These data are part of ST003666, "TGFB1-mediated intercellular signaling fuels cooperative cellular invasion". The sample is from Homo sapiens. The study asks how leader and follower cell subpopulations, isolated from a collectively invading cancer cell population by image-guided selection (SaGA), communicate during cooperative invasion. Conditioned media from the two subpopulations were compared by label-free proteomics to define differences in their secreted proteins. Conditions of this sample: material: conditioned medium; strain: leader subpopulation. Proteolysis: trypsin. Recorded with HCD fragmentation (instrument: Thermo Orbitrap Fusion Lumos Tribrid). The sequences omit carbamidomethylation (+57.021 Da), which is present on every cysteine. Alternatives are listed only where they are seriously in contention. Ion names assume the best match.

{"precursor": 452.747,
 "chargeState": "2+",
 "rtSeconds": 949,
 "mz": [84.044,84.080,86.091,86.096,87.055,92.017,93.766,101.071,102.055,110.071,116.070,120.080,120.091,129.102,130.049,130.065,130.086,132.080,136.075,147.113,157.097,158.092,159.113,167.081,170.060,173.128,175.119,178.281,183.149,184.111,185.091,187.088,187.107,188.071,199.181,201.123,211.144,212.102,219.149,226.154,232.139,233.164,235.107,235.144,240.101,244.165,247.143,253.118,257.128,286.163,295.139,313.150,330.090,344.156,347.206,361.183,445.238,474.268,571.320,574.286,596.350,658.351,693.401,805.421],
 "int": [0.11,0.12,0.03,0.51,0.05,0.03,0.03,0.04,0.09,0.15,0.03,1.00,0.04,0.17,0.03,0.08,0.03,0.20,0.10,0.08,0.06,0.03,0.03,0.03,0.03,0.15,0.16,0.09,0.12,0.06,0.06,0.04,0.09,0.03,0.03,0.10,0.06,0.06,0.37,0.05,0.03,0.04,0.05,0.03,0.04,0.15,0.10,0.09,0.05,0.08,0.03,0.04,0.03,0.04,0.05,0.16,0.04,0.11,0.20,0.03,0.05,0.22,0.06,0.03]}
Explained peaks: 175.119 -> y1 +R | 361.183 -> y3 +GE | 474.268 -> y4 +I | 571.320 -> y5 +P | 286.163 -> y5++ | 658.351 -> y6 +S | 805.421 -> y7 +F | 247.143 -> b2 +VF | 158.092 -> y1-NH3 | 344.156 -> y3-NH3 | 219.149 -> a2 | 157.097 -> int. SP-CO | 167.081 -> int. SP-H2O | 183.149 -> int. PI-CO | 185.091 -> int. SP | 211.144 -> int. PI | 235.107 -> int. FS | 84.044 -> immonium E-H2O | 86.096 -> immonium L/I | 102.055 -> immonium E | 120.080 -> immonium F
Putative IDs:
1) VFSPIGER - 99%
PTMs: none
Elemental formula: C41H65N11O12
Explained intensity: 57%
Backbone bonds with an ion: 6 of 7
Protein: Puromycin-sensitive aminopeptidase (NPEPPS, P55786)
Residues: 682-689
Peptide ends: one end was not made by the enzyme